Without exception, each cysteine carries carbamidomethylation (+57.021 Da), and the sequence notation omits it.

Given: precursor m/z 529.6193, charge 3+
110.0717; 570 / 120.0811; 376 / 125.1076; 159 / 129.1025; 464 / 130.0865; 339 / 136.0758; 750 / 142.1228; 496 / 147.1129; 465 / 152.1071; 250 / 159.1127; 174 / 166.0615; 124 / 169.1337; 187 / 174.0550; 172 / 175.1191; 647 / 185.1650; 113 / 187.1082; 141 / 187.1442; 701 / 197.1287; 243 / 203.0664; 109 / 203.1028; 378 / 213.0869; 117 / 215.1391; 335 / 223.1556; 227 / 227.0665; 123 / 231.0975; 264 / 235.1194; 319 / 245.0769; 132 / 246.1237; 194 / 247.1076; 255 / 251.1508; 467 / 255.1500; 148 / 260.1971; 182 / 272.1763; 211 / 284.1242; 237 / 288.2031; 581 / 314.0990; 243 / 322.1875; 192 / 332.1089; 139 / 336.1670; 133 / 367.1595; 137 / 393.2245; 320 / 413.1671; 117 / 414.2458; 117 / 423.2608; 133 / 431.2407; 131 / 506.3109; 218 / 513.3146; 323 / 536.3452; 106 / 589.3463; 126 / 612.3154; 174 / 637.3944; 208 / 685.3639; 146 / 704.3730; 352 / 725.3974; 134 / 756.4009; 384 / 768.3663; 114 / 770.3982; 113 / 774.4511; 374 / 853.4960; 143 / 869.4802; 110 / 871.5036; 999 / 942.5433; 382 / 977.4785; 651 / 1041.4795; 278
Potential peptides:
1) LTEDSVAPHTIYLK 99%
Monoisotopic mass: 1585.8352 Da; Precursor error: +0.6 ppm; Explained intensity: 41%; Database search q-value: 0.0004; Observed mass: 1585.836 Da
Identified fragments: Imm-H (110.0717); y1-H2O (129.1025); y1-NH3 (130.0865); Imm-Y (136.0758); y1 (147.1129); a2 (187.1442); b2-H2O (197.1287); b2 (215.1391); y2 (260.1971); internal EDS-H2O (314.0990); internal EDS (332.1089); internal PHT (336.1670); y3 (423.2608); y4 (536.3452); internal PHTIY (612.3154); y5 (637.3944); internal PHTIYL (725.3974); y6 (774.4511); y7-H2O (853.4960); y7 (871.5036); y8 (942.5433)

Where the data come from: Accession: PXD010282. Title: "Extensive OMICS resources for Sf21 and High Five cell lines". Species listed for the study: Spodoptera frugiperda and Trichoplusia ni. The digest was prepared with trypsin. Processing: isotope clusters collapsed and converted to charge 1; other peaks left as measured.